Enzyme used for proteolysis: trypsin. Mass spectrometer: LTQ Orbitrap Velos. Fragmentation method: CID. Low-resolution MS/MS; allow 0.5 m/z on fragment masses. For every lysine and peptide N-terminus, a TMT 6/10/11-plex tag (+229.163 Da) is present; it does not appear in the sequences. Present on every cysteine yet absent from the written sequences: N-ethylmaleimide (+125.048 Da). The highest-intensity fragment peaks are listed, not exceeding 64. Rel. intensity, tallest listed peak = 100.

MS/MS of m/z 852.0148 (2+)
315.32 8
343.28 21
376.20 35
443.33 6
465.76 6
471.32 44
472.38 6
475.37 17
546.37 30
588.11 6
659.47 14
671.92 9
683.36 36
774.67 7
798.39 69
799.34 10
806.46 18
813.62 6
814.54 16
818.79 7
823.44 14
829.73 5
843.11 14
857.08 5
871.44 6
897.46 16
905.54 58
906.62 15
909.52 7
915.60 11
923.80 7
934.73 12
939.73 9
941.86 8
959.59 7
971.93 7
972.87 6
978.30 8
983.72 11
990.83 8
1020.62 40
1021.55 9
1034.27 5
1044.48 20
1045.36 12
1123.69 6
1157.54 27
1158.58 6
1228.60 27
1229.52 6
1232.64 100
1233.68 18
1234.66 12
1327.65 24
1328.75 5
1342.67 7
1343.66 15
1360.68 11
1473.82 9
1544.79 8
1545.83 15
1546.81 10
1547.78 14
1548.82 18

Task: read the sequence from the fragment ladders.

The neutral mass calculated from the precursor m/z 852.0148 and charge 2+ is 1702.015 Da.

y series, read from the C-terminus, beginning at water plus a proton (19.018):
y1 376.20: +357.18 = K(+229.16)
y2 475.37: +99.17 = V
y3 546.37: +71.00 = A
y4 659.47: +113.10 = L/I
y5 806.46: +146.99 = F
y6 905.54: +99.08 = V
y7 1020.62: +115.08 = D
y9 1232.64: +212.02 = possibly D + P, or L/I + V (order not shown)
y10 1360.68: +128.04 = Q
Intact peptide (MH+) less the final y ion: 342.34 = L/I with the terminal +229.16

Starting from a proton (1.007), the b series reads from the N-terminus:
b1 343.28: +342.27 = L/I with the terminal +229.16
b2 471.32: +128.04 = Q
b4 683.36: +212.04 = possibly D + P, or L/I + V (order not shown)
b5 798.39: +115.03 = D
b6 897.46: +99.07 = V
b7 1044.48: +147.02 = F
b8 1157.54: +113.06 = L/I
b9 1228.60: +71.06 = A
b10 1327.65: +99.05 = V
The gap from the last b ion to the whole peptide (MH+, less water) is 357.36, which corresponds to K(+229.16)

Together the steps give LQ[gap 212.04]DVFLAVK, with each open stretch written as its mass. L stands for leucine or isoleucine, which have the same mass.

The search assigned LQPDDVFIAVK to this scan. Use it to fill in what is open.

The gap of 212.04 is PD, calculated 212.080.
Whole peptide: calculated 1702.007 Da, measured 1702.015.

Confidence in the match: 0.99
Labelled peaks: 315.32 [a1]; 343.28 [b1]; 376.20 [y1]; 443.33 [a2]; 471.32 [b2]; 472.38 [b2 M+1]; 475.37 [y2]; 546.37 [y3]; 659.47 [y4]; 671.92 [y10-H2O++]; 683.36 [b4]; 798.39 [b5]; 799.34 [b5 M+1]; 806.46 [y5]; 843.11 [p-H2O++]; 897.46 [b6]; 905.54 [y6]; 906.62 [y6 M+1]; 1020.62 [y7]; 1021.55 [y7 M+1]; 1044.48 [b7]; 1045.36 [b7 M+1]; 1157.54 [b8]; 1158.58 [b8 M+1]; 1228.60 [b9]; 1229.52 [b9 M+1]; 1232.64 [y9]; 1233.68 [y9 M+1]; 1327.65 [b10]; 1328.75 [b10 M+1]; 1342.67 [y10-H2O]; 1343.66 [y10-NH3]; 1360.68 [y10]